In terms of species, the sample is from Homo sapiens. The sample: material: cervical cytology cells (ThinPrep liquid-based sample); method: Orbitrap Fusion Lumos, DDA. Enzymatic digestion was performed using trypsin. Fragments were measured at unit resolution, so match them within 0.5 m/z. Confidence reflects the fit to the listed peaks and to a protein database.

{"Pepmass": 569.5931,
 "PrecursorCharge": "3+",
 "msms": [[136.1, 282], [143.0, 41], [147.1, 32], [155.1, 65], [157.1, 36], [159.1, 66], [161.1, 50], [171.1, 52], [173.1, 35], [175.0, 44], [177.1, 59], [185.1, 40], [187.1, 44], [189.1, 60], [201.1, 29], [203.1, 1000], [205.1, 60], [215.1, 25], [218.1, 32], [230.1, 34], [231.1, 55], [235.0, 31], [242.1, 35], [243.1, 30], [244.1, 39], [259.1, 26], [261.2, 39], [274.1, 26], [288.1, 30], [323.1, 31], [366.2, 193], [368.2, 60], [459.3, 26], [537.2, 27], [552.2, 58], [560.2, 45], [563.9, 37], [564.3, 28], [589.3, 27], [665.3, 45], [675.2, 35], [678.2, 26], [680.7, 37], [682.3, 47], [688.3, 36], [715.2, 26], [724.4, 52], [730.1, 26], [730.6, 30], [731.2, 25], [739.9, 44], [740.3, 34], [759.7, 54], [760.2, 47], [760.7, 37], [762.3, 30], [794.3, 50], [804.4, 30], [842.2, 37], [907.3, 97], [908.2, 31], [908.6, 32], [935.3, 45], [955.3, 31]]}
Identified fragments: 147.1 is y1 +K, 682.3 is y5, 955.3 is y7 +LC(+57.02), 189.1 is b2 +ST, 171.1 is b2-H2O, 161.1 is a2, 136.1 is Imm-Y
Leading candidate: STASFEELC(+57.02)SEYRK, confident, 99%
Precursor error: -2.5 ppm | Precursor neutral mass: 1705.757 Da | Order not shown by the fragments: S1-T2, A3-E7, L8-C9, S10-R13